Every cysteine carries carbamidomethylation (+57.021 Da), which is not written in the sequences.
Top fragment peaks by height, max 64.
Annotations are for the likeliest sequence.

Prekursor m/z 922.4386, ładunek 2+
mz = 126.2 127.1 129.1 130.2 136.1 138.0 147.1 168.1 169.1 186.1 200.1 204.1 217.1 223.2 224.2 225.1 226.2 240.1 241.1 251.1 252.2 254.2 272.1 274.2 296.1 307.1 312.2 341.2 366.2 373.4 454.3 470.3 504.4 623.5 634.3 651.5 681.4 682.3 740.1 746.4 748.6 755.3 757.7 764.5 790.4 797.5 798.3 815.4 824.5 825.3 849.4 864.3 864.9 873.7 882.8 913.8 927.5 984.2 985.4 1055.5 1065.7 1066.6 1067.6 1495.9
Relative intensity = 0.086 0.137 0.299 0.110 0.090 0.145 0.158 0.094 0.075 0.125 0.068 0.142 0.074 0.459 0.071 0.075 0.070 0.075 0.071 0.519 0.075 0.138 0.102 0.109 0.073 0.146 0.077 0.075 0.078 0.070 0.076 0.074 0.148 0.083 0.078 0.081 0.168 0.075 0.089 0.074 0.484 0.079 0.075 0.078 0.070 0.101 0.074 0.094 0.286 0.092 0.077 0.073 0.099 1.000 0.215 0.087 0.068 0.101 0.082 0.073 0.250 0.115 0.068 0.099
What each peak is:
129.1: y1-H2O
136.1: Y immonium
147.1: y1
223.2: a2
251.1: b2
307.1: y2
470.3: y3
504.4: b4
681.4: y5 or b6-NH3
740.1: y12-H2O²⁺
748.6: y13-H3PO4²⁺ or y12²⁺
797.5: y13²⁺
849.4: b14²⁺
873.7: parent-H3PO4²⁺
913.8: parent-H2O²⁺
1065.7: b10-H3PO4
1066.6: b10-H3PO4 iso1
1495.9: y13-H3PO4
Peptide call: HIPRPPQLGS[+79.9663]PNYCK, almost certain, 99%
Elemental formula: C78H123N24O24PS
Calculated monoisotopic mass: 1842.8600 Da
Precursor mass error: +1.4 ppm
Intensity explained: 50%
Protein match: Voltage-gated potassium channel KCNC1 (KCNC1, P48547)
Residues: 459-473
Observed mass: 1842.863 Da
Stretches of unproven order: H1-I2, P3-R4, P5-N12

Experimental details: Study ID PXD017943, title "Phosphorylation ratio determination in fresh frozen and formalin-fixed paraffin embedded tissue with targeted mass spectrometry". Origin (species): Homo sapiens. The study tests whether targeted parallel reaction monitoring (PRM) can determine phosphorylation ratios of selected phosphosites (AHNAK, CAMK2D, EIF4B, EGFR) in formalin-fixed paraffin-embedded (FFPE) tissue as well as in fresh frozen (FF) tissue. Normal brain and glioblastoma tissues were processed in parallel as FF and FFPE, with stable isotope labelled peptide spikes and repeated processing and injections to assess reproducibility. Instrument of acquisition: Orbitrap Fusion Lumos. Fragments were measured at unit resolution, so match them within 0.5 m/z.